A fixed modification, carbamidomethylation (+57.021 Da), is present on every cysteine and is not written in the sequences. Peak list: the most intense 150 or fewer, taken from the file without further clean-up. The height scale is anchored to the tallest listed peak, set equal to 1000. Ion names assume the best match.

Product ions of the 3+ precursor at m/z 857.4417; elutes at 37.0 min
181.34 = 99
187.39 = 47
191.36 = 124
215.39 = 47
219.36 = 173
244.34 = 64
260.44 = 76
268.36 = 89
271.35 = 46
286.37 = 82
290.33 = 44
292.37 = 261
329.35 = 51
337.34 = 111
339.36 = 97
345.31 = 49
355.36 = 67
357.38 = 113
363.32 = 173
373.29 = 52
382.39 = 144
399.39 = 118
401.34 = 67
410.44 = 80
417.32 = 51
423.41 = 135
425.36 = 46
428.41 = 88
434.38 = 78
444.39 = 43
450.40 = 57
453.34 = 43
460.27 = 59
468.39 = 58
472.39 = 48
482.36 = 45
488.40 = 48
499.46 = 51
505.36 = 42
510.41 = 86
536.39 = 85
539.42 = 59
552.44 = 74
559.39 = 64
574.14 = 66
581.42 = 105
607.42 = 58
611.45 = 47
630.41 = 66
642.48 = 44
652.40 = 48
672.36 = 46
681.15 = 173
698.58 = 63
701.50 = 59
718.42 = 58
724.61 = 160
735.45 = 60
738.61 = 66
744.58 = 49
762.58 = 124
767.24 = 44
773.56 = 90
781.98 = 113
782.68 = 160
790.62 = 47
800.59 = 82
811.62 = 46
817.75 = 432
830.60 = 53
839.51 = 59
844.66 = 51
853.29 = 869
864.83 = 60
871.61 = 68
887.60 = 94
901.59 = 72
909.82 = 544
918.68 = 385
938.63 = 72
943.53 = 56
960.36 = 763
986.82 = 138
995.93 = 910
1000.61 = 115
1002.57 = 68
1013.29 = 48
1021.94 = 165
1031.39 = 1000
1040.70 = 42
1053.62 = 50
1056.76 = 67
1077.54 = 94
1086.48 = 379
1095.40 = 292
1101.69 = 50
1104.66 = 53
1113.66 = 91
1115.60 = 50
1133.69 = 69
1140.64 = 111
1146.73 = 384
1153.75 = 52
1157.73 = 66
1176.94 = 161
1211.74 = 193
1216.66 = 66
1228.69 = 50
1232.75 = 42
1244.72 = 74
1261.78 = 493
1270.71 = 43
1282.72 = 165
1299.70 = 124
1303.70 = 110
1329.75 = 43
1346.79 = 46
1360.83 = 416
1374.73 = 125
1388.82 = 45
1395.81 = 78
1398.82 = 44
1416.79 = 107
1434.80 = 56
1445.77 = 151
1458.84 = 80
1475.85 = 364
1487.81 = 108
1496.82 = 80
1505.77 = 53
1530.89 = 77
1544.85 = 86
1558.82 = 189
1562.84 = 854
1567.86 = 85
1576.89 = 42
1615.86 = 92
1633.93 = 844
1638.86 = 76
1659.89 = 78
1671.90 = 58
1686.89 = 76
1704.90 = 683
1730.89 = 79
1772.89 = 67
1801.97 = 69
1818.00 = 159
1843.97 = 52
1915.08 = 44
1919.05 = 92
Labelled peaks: [(423.41, "y3 +YIK"), (552.44, "y4 +E"), (762.58, "y6 +PL"), (918.68, "y7 +R"), (1146.73, "y9 +ID"), (1261.78, "y10 +D"), (1360.83, "y11 +V"), (681.15, "y11 2+"), (1475.85, "y12 +D"), (738.61, "y12 2+"), (1562.84, "y13 +S"), (781.98, "y13 2+"), (1633.93, "y14 +A"), (817.75, "y14 2+"), (1704.90, "y15 +A"), (853.29, "y15 2+"), (1818.00, "y16 +L"), (909.82, "y16 2+"), (1919.05, "y17 +T"), (960.36, "y17 2+"), (995.93, "y18 2+ +A"), (1031.39, "y19 2+ +A"), (1095.40, "y20 2+ +Q"), (1176.94, "y21 2+ +Y"), (510.41, "b4"), (581.42, "b5 +A"), (652.40, "b6 +A"), (744.58, "y6-H2O"), (1244.72, "y10-NH3"), (1458.84, "y12-NH3"), (1544.85, "y13-H2O"), (1615.86, "y14-H2O"), (986.82, "y18-H2O 2+"), (735.45, "b7-H2O"), (482.36, "a4")]
Suggested sequence: FAYQAATLAASDVDIDRPLEYIK
Conf.: 99%
Modifications: none
Elemental formula: C117H180N28O37
Monoisotopic mass: 2569.3064 Da
Error: -1.2 ppm
Matched intensity: 55%
Neutral mass: 2569.303 Da
Order taken from the database: F1-A2, I15-D16, P18-L19, Y21-K23

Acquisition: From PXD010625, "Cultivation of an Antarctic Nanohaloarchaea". The protein sample was treated with trypsin for digestion. Mass spectrometer: Orbitrap Fusion Lumos. MS2 resolution: low (0.5 m/z tolerance).